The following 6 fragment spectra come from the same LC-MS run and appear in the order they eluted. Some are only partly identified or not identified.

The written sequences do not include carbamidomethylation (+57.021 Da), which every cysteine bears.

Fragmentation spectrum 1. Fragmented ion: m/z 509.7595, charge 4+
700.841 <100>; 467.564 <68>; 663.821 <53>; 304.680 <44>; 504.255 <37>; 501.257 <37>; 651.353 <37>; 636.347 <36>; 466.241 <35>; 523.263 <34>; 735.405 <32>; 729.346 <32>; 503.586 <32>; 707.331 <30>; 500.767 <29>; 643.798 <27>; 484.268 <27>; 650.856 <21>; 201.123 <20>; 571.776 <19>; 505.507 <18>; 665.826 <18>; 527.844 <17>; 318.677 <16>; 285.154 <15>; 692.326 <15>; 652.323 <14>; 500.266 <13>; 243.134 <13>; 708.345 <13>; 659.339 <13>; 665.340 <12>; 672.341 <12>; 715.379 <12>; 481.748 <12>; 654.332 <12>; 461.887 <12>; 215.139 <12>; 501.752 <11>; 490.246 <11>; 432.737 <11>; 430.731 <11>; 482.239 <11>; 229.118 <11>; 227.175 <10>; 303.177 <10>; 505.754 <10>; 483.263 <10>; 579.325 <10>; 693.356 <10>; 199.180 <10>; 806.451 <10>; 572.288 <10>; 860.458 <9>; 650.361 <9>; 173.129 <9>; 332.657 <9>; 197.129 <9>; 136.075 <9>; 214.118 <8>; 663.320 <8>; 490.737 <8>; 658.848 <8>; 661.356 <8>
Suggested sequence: LGHSGALPAEHCINIYQR
Conf.: 0.90
Interpreted peaks: y2 = 303.177; y3 = 466.241; y4 = 579.325; y6 = 806.451; y11 2+ = 700.841; y11 3+ = 467.564; b6 = 523.263; b7 = 636.347; b7 2+ = 318.677; b14 2+ = 729.346; y10-NH3 2+ = 643.798; y11-NH3 2+ = 692.326; b13-H2O 2+ = 663.320; p-NH3 4+ = 505.507; imm(Y) = 136.075; p-NH3 4+ isotope = 505.754

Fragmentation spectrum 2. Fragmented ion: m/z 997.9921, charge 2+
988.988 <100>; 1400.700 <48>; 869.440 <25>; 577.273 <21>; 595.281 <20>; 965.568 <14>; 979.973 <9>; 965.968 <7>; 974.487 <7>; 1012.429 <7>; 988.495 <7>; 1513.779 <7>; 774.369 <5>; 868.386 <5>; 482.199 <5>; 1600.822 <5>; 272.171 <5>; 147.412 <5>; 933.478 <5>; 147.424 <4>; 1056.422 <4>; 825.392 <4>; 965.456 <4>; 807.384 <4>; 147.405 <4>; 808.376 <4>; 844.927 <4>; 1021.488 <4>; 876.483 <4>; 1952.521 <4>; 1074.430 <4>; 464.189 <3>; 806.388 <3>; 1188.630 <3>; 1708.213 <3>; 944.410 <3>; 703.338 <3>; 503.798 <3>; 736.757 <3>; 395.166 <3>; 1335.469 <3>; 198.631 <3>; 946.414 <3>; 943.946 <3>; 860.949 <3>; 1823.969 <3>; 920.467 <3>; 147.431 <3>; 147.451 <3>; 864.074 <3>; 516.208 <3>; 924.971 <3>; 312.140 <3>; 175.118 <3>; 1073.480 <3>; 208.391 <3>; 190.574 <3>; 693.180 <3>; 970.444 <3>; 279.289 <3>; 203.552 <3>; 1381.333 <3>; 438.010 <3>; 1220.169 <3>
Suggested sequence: EQHSLPDTLSIATSNEPR
Conf.: 0.99
Interpreted peaks: y1 = 175.118; y2 = 272.171; y6 = 703.338; y7 = 774.369; y9 = 974.487; y11 = 1188.630; y13 = 1400.700; y14 = 1513.779; y15 = 1600.822; y16 2+ = 869.440; y17 2+ = 933.478; b3 = 395.166; b4 = 482.199; b5 = 595.281; b9 = 1021.488; b4-H2O = 464.189; b5-H2O = 577.273; p-H2O 2+ = 988.988

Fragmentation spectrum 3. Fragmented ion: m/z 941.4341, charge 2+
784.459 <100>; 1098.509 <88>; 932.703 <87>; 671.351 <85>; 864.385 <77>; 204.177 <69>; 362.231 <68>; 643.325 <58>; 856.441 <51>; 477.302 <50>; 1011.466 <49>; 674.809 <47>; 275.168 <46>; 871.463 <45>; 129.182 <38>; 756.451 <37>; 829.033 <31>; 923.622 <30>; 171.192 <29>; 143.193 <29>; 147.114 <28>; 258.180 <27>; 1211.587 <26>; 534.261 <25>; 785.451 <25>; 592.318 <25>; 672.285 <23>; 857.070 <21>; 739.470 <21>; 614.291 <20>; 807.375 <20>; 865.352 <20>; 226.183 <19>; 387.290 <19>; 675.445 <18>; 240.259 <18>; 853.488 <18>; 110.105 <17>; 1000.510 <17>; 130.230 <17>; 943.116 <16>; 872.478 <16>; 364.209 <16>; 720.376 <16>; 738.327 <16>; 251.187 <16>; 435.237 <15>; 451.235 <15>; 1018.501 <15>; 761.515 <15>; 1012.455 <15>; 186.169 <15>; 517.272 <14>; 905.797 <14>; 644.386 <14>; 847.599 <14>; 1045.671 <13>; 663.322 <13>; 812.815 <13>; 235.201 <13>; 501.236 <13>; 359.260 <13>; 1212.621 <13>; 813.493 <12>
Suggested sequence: AVSFEHLSFGSQDDSAGK
Conf.: 0.60
Interpreted peaks: y1 = 147.114; y3 = 275.168; y9 = 864.385; y13 2+ = 674.809; b5 = 534.261; b9 = 1018.501; b9-H2O = 1000.510

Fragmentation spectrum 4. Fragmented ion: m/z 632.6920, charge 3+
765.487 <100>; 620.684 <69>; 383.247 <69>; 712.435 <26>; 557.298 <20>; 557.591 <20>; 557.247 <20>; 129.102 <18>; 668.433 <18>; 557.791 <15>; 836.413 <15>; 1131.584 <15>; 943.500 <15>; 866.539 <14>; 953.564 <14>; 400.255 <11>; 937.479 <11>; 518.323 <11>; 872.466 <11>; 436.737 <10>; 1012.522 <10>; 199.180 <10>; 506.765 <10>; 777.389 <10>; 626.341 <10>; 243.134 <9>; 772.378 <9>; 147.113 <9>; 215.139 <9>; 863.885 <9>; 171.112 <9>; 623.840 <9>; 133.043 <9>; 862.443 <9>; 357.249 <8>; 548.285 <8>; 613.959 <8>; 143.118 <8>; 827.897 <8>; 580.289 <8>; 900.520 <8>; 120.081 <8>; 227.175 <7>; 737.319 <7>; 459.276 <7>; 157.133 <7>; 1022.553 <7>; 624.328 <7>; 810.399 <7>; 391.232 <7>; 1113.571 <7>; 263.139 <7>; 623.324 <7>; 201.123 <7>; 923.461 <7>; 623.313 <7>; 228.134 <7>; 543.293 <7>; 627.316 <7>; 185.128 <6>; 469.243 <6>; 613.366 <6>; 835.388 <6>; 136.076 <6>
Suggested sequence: KLTVNGVCASTPPLTPIK
Conf.: 0.99
Interpreted peaks: y1 = 147.113; y3 = 357.249; y6 = 668.433; y7 = 765.487; y7 2+ = 383.247; y8 = 866.539; y9 = 953.564; b6 = 613.366; b7 = 712.435; b8 = 872.466; b8 2+ = 436.737; b9 = 943.500; b11 = 1131.584; y1-H2O = 129.102; b10-H2O = 1012.522; b10-H2O 2+ = 506.765; b11-H2O = 1113.571; int TV = 201.123; int LT = 215.139; imm(C(cam)) = 133.043

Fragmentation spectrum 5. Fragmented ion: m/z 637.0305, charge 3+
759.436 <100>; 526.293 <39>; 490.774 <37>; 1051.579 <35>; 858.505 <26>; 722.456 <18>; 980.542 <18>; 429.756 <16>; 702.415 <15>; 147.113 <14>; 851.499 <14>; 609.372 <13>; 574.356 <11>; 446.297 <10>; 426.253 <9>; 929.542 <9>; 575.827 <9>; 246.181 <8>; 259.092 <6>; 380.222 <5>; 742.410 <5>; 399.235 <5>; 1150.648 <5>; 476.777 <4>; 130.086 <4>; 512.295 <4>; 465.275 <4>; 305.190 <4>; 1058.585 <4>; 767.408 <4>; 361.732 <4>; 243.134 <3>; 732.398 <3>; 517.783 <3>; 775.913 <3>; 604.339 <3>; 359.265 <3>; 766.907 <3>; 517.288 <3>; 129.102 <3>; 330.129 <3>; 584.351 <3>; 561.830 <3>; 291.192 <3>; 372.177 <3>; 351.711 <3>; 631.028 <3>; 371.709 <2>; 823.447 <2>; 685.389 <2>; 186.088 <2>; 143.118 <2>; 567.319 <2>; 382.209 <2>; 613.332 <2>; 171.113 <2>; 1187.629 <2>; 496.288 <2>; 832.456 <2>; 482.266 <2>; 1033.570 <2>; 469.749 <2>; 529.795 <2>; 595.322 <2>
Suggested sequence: KGVNPLLEEAVGQQSLVK
Conf.: 0.99
Interpreted peaks: y1 = 147.113; y2 = 246.181; y3 = 359.265; y4 = 446.297; y5 = 574.356; y6 = 702.415; y6 2+ = 351.711; y7 = 759.436; y7 2+ = 380.222; y8 = 858.505; y8 2+ = 429.756; y9 = 929.542; y9 2+ = 465.275; y10 = 1058.585; y10 2+ = 529.795; y11 = 1187.629; b4 = 399.235; b5 = 496.288; b6 = 609.372; b6 2+ = 305.190; b7 = 722.456; b7 2+ = 361.732; b8 = 851.499; b8 2+ = 426.253; b9 = 980.542; b9 2+ = 490.774; b10 = 1051.579; b10 2+ = 526.293; b11 = 1150.648; b11 2+ = 575.827; b12 2+ = 604.339; b14 2+ = 732.398; b15 2+ = 775.913; b16 2+ = 832.456; y1-H2O = 129.102; y1-NH3 = 130.086; y6-NH3 = 685.389; y7-NH3 = 742.410; y7-NH3 2+ = 371.709; b4-NH3 = 382.209; b9-NH3 2+ = 482.266; b10-H2O = 1033.570; b10-H2O 2+ = 517.288; b10-NH3 2+ = 517.783; b11-NH3 2+ = 567.319; b15-H2O 2+ = 766.907; b16-H2O 2+ = 823.447; p-H2O 3+ = 631.028; int AV-CO = 143.118; int AV = 171.113; int GQ = 186.088; int LE = 243.134; int EE = 259.092; int EEA = 330.129; int LEE = 372.177; b15-H2O 2+ isotope = 767.408

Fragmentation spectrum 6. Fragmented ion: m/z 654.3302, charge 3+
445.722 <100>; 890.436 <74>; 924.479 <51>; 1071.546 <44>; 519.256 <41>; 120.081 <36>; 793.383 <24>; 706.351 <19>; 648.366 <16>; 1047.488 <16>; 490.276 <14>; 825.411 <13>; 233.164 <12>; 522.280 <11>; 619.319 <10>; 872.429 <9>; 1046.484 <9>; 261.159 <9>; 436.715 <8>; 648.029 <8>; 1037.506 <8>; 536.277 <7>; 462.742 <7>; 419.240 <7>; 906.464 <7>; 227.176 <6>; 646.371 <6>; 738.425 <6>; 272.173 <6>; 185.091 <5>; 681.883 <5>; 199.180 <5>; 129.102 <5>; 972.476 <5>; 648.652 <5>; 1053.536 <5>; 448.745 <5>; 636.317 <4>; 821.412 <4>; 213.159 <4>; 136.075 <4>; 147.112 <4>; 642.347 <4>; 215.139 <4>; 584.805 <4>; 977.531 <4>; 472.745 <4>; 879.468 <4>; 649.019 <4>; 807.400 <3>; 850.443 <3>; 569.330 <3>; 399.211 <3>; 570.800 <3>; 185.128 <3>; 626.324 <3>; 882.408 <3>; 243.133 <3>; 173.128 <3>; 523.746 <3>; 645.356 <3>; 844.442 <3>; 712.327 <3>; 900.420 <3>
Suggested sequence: GDTLSHTLVFPSSEAFPR
Conf.: 0.99
Interpreted peaks: y2 = 272.173; y3 = 419.240; y4 = 490.276; y5 = 619.319; y6 = 706.351; y7 = 793.383; y8 = 890.436; y8 2+ = 445.722; y9 = 1037.506; y9 2+ = 519.256; y15 2+ = 844.442; b7 = 712.327; b8 = 825.411; b9 = 924.479; b9 2+ = 462.742; b10 = 1071.546; b10 2+ = 536.277; b11 2+ = 584.805; y8-H2O = 872.429; y8-H2O 2+ = 436.715; b8-H2O = 807.400; b9-H2O = 906.464; b10-H2O = 1053.536; p-NH3 3+ = 648.652; int PS = 185.091; int LV = 213.159; int TL = 215.139; imm(F) = 120.081

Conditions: The sample: run type: standard. Ion dissociation was performed by HCD. Source: synthetic peptides.